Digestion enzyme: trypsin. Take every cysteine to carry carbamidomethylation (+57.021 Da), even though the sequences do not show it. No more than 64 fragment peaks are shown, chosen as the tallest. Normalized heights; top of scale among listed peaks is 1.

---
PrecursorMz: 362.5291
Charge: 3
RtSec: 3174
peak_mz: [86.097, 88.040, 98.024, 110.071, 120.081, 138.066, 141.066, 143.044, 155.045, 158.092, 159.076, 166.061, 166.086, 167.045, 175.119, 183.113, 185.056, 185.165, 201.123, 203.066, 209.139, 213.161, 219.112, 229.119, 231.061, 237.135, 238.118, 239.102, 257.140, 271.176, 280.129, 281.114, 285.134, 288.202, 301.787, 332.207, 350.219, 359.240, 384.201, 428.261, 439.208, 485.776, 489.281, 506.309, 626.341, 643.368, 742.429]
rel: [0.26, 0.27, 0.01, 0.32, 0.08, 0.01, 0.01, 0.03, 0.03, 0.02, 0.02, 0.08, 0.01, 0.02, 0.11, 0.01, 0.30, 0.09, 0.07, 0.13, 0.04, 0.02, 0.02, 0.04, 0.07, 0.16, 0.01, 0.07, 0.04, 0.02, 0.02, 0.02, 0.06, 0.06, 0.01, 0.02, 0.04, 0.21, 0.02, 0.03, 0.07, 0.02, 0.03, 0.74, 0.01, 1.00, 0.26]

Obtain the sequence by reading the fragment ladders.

At charge 3+, a precursor m/z of 362.5291 gives a neutral mass of 1084.565 Da.

With water plus a proton (19.018) as the starting point, the y ladder from the C-terminus reads:
y1 175.119: +156.101 = R
y2 288.202: +113.083 = L/I
y3 359.240: +71.038 = A
y4 506.309: +147.069 = F
y5 643.368: +137.059 = H
y6 742.429: +99.061 = V
Difference between MH+ and the last y ion: 343.14 = a gap that this step does not resolve

Result: [343.14 Da]VHFALR, incomplete where a mass is shown. Leu and Ile weigh the same, so both are written L.

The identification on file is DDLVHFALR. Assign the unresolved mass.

DDL weighs 343.138, for the gap of 343.14.
The whole peptide comes to 1084.567 Da, against 1084.565 measured.

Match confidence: almost certain
Labelled peaks: 86.097 imm. L/I, 88.040 a1, 110.071 imm. H, 120.081 imm. F, 158.092 y1-NH3, 175.119 y1, 185.165 internal LV-CO, 201.123 internal DL-CO, 203.066 a2, 209.139 internal VH-CO, 213.161 internal LV, 219.112 internal FA, 229.119 internal DL, 231.061 b2, 237.135 internal VH, 257.140 internal HF-CO, 271.176 y2-NH3, 285.134 internal HF, 288.202 y2, 350.219 internal LVH, 359.240 y3, 384.201 internal VHF, 428.261 y7²⁺, 485.776 y8²⁺, 489.281 y4-NH3, 506.309 y4, 626.341 y5-NH3, 643.368 y5, 742.429 y6